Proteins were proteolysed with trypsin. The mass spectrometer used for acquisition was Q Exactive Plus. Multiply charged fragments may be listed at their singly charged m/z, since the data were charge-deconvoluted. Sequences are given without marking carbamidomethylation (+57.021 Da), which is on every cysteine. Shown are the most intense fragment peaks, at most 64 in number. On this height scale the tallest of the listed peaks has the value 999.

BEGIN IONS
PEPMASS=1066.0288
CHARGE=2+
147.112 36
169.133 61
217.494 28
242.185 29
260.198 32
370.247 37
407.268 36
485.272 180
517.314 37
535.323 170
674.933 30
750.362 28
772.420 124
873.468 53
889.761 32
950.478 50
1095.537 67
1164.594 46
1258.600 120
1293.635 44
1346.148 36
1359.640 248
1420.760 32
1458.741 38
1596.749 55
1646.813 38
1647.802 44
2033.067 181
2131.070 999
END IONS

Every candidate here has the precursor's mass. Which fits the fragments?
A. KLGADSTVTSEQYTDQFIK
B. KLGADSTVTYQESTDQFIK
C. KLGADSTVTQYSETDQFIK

(B)

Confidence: very high, 99%
Peaks accounted for:
147.112	y1
242.185	b2
260.198	y2
370.247	b4
407.268	y3
485.272	b5
517.314	y4-18
535.323	y4
772.420	b8
873.468	b9
1095.537	y9
1164.594	b11
1258.600	y10
1293.635	b12
1359.640	y11
1596.749	b15
1646.813	y14
2131.070	precursor